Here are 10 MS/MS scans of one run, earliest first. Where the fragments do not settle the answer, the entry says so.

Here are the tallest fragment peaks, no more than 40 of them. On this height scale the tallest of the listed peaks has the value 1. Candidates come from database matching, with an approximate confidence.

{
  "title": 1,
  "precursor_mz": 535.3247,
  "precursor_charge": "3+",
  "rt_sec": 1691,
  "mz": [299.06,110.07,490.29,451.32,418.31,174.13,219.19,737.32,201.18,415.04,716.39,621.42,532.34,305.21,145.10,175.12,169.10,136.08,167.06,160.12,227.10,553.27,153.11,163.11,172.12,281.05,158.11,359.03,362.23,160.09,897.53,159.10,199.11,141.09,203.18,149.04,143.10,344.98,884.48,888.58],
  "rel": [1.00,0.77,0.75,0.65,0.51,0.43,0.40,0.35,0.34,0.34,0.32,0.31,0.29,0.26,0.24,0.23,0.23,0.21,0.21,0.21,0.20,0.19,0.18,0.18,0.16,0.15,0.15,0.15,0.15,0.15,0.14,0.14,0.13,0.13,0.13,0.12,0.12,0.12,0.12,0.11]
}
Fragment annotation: 362.23: b1; 451.32: y1; 490.29: b2; 621.42: y3; 716.39: b4; 884.48: b6; 888.58: y6
First choice: (+304.21)-GQPEPAVGIK(+304.21)
Certainty: very strong
PTMs: an iTRAQ 8-plex tag on the N-terminus and an iTRAQ 8-plex tag on K10; Matched intensity: 22%; Bond coverage: 6 of 9

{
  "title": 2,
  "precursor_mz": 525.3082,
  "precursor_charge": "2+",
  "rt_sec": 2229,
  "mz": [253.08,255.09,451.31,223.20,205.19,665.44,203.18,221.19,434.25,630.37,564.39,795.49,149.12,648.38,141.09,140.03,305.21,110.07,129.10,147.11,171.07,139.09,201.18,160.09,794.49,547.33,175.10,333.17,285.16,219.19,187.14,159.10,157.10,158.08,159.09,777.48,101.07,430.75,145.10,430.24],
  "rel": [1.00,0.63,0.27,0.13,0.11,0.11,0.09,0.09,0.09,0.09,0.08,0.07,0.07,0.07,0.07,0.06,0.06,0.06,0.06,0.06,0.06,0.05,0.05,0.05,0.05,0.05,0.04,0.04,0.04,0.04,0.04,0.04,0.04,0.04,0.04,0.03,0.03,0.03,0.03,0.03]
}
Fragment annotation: 101.07: imm(Q); 157.10: y2-18; 175.10: y2; 285.16: y3-18; 434.25: b1; 547.33: b2; 630.37: b3-18; 648.38: b3
First choice: (+304.21)-EITVQGV
Certainty: very weak

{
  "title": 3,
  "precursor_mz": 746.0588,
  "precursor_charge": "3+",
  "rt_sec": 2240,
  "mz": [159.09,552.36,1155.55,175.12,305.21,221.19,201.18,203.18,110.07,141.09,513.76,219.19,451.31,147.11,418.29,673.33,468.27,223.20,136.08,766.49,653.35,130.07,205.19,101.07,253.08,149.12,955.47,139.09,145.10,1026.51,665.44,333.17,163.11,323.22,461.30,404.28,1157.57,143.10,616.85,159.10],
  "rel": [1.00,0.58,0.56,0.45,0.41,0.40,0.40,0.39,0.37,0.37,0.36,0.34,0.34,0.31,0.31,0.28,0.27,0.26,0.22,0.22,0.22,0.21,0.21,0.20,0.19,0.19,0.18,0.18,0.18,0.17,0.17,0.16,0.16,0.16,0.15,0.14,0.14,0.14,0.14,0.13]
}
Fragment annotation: 101.07: imm(Q); 136.08: imm(Y); 159.09: imm(W); 468.27: b1; 552.36: y2; 653.35: b3; 665.44: y3; 766.49: y4; 955.47: b6; 1026.51: b7; 1155.55: b8
First choice: (+304.21)-YGQTSNAEWETIK(+304.21)T
Certainty: very strong
PTMs: an iTRAQ 8-plex tag on the N-terminus and an iTRAQ 8-plex tag on K13; Matched intensity: 34%; Bond coverage: 8 of 13

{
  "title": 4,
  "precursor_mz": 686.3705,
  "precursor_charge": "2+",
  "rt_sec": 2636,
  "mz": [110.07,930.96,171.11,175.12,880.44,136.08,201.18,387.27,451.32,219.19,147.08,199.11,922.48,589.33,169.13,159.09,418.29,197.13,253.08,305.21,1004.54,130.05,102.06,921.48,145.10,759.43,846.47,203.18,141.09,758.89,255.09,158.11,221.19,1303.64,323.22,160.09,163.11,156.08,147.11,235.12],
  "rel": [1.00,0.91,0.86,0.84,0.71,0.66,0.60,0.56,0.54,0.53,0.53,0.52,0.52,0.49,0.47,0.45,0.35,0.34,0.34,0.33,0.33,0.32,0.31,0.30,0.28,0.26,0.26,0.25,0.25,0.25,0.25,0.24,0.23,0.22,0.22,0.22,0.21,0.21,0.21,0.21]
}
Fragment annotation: no assignments
First choice: unidentified

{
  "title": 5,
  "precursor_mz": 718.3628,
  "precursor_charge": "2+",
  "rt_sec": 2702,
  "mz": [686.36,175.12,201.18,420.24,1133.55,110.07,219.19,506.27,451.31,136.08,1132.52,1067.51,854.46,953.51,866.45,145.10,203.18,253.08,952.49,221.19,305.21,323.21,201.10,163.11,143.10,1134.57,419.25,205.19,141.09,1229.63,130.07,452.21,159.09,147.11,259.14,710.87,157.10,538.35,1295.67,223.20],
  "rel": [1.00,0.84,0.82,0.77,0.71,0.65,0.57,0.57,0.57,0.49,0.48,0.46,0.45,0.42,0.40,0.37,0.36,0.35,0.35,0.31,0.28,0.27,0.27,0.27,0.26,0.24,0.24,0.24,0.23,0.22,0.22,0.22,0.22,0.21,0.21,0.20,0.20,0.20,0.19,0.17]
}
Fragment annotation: 175.12: y1; 259.14: y2-17; 420.24: b1; 506.27: y4-64; 686.36: prec-64(2+); 866.45: b5; 952.49: y8-64
First choice: (+304.21)-DAFLDFM(+15.99)TR
Certainty: weak

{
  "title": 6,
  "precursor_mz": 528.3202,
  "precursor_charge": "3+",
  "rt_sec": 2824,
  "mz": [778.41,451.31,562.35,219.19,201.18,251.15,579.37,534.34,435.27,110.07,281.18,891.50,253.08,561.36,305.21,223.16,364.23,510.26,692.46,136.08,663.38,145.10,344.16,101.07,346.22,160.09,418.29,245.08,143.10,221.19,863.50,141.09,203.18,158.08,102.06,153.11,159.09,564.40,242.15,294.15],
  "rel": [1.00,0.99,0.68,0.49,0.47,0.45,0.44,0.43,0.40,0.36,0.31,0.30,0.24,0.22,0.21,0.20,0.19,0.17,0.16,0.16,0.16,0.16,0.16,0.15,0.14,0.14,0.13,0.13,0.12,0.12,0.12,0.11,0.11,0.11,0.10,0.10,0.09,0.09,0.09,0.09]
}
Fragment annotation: 101.07: imm(Q); 102.06: imm(E); 110.07: imm(H); 223.16: a2; 242.15: int. LQ; 245.08: int. ED; 251.15: b2; 346.22: b3-18; 364.23: b3; 435.27: b4; 451.31: y1; 534.34: b5; 561.36: y2-18; 562.35: y2-17; 579.37: y2; 663.38: b6; 692.46: y3; 778.41: b7; 863.50: a8; 891.50: b8
First choice: HLLAVEDLLQK(+304.21)
Certainty: very strong
PTMs: an iTRAQ 8-plex tag on K11; Matched intensity: 65%; Bond coverage: 9 of 10

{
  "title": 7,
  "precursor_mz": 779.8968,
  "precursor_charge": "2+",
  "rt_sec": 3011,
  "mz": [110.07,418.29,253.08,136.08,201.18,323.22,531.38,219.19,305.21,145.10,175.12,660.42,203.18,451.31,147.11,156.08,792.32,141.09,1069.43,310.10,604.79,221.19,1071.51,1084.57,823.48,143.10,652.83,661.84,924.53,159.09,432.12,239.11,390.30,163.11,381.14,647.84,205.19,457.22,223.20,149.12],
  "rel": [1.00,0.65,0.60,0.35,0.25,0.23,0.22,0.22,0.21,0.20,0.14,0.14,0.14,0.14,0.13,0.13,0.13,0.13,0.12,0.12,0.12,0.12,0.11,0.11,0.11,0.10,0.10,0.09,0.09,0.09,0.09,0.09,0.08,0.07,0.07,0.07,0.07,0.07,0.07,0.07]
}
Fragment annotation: 110.07: imm(H); 136.08: imm(Y); 239.11: int. HT; 305.21: tag ion; 390.30: a1; 418.29: b1; 457.22: y4-18; 531.38: b2; 652.83: b8-18(2+); 660.42: b3; 661.84: b8(2+); 823.48: b4; 924.53: b5; 1084.57: b6
First choice: (+304.21)-ILEYTC(+57.02)HTAF
Certainty: very strong
PTMs: an iTRAQ 8-plex tag on the N-terminus and carbamidomethylation on C6; Matched intensity: 47%; Bond coverage: 7 of 9

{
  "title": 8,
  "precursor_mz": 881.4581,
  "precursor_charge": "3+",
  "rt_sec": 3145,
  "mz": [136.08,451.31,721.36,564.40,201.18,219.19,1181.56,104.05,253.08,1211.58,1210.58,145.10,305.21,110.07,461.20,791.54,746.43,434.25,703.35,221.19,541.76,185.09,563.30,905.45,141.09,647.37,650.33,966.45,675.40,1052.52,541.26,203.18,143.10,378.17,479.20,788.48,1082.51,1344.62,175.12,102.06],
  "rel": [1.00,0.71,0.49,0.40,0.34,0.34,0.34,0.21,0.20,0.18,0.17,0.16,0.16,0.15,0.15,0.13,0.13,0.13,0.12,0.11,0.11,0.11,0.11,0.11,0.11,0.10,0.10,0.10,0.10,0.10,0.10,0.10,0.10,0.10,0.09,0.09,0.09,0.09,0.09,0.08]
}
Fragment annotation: 102.06: imm(E); 136.08: imm(Y); 185.09: int. PS; 378.17: int. YVD; 434.25: b1; 451.31: y1; 461.20: int. PSFE; 563.30: b2; 564.40: y2; 650.33: b3; 703.35: b4-18; 721.36: b4; 905.45: b6; 1052.52: b7; 1181.56: b8; 1344.62: b9
First choice: (+304.21)-EESAPSFEYVDYENLLK(+304.21) selected as M+1
Certainty: very strong
PTMs: an iTRAQ 8-plex tag on the N-terminus and an iTRAQ 8-plex tag on K17; Matched intensity: 54%; Bond coverage: 10 of 16

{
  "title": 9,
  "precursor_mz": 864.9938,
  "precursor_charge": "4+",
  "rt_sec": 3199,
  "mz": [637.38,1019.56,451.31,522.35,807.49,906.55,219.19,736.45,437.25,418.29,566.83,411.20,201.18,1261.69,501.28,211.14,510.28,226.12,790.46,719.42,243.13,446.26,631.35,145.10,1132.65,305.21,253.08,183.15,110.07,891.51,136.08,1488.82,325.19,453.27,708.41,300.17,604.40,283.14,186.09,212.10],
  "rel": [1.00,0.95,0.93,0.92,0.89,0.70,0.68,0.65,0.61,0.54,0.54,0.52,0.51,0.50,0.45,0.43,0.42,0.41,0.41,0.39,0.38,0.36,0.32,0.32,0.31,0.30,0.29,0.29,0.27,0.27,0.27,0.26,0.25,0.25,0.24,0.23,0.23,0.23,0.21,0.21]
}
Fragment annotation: 183.15: int. PL-28; 186.09: int. QG; 211.14: int. PL; 212.10: int. NP; 226.12: int. PQ; 243.13: int. IE; 283.14: int. PQG; 325.19: int. INP; 411.20: int. PQGQ; 418.29: b1; 451.31: y1; 453.27: int. PLIE; 522.35: y2; 604.40: b3; 637.38: y3; 708.41: y11(2+); 719.42: b4; 736.45: y4; 790.46: b5; 807.49: y5; 891.51: b6; 906.55: y6; 1019.56: b7; 1132.65: b8; 1261.69: b9; 1488.82: b11
First choice: (+304.21)-LSVDATQIEINPLIETPQGQVVAVDAK(+304.21)
Certainty: very strong
PTMs: an iTRAQ 8-plex tag on the N-terminus and an iTRAQ 8-plex tag on K27; Matched intensity: 69%; Bond coverage: 16 of 26

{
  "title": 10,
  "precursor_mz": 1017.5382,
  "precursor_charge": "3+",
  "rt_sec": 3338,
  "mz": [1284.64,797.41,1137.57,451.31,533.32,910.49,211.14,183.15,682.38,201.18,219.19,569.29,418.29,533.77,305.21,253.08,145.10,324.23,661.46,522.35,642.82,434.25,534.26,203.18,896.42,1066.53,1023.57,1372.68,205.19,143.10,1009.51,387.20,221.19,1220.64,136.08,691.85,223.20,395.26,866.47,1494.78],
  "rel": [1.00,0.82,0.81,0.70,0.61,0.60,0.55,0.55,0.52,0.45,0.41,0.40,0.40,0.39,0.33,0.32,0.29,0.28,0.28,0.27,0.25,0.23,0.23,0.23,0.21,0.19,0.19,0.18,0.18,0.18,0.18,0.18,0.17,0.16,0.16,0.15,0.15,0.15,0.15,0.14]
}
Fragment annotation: 136.08: imm(Y); 183.15: int. PI-28; 211.14: int. PI; 305.21: tag ion; 324.23: int. PII; 395.26: int. PIIA; 434.25: b1; 451.31: y1; 522.35: y2; 682.38: y3; 797.41: y4; 896.42: b5; 910.49: y5; 1009.51: b6; 1023.57: y6; 1066.53: b7; 1137.57: b8; 1220.64: b9-64; 1284.64: b9; 1372.68: y9; 1494.78: b11
First choice: (+304.21)-EIM(+15.99)SDLGAFPIIAGEYIIN(+0.98)C(+57.02)AK(+304.21)
Certainty: very strong
PTMs: an iTRAQ 8-plex tag on the N-terminus, oxidation on M3, deamidation on N19, carbamidomethylation on C20 and an iTRAQ 8-plex tag on K22; Matched intensity: 60%; Bond coverage: 14 of 21

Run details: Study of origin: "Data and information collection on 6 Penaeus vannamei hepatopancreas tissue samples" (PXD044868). Sample from Penaeus vannamei. Hepatopancreas protein extraction, iTRAQ labelling of pooled subgroups (3 per group), LC-MS/MS on a Q Exactive HF. Cleavage enzyme: trypsin. Instrument of acquisition: Q Exactive HF.